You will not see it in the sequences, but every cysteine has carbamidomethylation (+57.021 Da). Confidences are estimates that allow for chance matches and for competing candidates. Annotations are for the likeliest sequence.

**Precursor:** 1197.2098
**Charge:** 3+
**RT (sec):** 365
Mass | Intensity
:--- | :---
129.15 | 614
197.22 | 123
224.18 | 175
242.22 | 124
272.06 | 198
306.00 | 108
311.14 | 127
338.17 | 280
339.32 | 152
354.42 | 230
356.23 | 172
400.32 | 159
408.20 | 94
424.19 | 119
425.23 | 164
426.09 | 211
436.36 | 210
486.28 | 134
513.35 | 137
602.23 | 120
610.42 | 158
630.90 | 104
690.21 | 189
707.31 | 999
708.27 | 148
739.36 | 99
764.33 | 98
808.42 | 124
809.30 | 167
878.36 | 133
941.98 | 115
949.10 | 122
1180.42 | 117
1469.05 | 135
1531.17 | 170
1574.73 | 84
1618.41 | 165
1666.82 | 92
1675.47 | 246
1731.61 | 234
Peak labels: 707.31 y6; 338.17 b3-H2O; 1731.61 y33²⁺; 354.42 y6²⁺; 426.09 b4-NH3; 272.06 y2; 224.18 b2-H2O; 356.23 b3; 425.23 b4-H2O; 400.32 y3; 610.42 y5; 708.27 y6 iso1; 513.35 y4; 878.36 b9; 808.42 y7; 242.22 b2; 949.10 b18²⁺; 306.00 y5²⁺
Best candidate: KLNSSSSSSSNSSNEREDFDSTSSSSSTPPLQPR
Confidence: probable, 90%
Not ruled out: nothing close
PTMs: none | Chemical formula: C142H229N45O64 | Mass error: +0.8 ppm | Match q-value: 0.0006

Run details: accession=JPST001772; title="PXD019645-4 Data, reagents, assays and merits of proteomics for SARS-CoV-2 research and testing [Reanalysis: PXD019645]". Peptides were generated by digestion with trypsin. The instrument used was Orbitrap Fusion Lumos. Fragment tolerance: 0.5 m/z.